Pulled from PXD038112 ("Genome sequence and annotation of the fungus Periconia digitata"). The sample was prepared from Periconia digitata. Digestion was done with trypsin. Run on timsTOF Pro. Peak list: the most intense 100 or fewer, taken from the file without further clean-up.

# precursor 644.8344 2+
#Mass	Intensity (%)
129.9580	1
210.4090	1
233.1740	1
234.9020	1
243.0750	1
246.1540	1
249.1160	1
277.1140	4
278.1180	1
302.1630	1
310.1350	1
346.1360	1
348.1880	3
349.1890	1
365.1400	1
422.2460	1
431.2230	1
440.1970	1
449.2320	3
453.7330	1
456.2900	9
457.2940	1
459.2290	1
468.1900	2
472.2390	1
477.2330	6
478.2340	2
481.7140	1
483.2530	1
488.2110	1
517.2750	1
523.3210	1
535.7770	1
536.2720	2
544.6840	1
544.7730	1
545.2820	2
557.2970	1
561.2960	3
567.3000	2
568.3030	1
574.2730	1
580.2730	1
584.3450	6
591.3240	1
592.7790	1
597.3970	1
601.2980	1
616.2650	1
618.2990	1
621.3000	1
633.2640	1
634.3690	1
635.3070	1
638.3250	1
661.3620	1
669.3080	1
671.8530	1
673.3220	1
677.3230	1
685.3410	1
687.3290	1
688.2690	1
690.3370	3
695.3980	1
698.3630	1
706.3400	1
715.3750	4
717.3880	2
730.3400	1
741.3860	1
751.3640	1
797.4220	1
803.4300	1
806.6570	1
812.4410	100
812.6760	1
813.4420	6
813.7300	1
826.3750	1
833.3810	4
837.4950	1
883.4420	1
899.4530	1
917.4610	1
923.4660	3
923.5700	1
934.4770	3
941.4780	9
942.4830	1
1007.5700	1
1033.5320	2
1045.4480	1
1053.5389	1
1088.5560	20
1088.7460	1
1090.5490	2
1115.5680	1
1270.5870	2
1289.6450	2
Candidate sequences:
1) SIFEPMQPIAR 99%
Molecular formula: C58H93N15O16S
Matched intensity: 73%
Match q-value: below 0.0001
Protein match: L-lactate dehydrogenase (PDIGIT_LOCUS15176, A0A9W4XV83)
Protein positions: 110-120
Observed mass: 1287.654 Da
Peaks accounted for: 246.1540 y2; 456.2900 y4; 584.3450 y5; 715.3750 y6; 812.4410 y7; 941.4780 y8; 1088.5560 y9; 544.7730 y9 2+; 348.1880 b3; 477.2330 b4; 574.2730 b5; 833.3810 b7; 698.3630 y6-NH3; 923.4660 y8-H2O; 535.7770 y9-H2O 2+; 536.2720 y9-NH3 2+; 459.2290 b4-H2O; 277.1140 internal-FE; 638.3250 internal-PMQPIA; 278.1180 internal-FE iso1; 349.1890 b3 iso1; 457.2940 y4 iso1; 478.2340 b4 iso1; 813.4420 y7 iso1; 942.4830 y8 iso1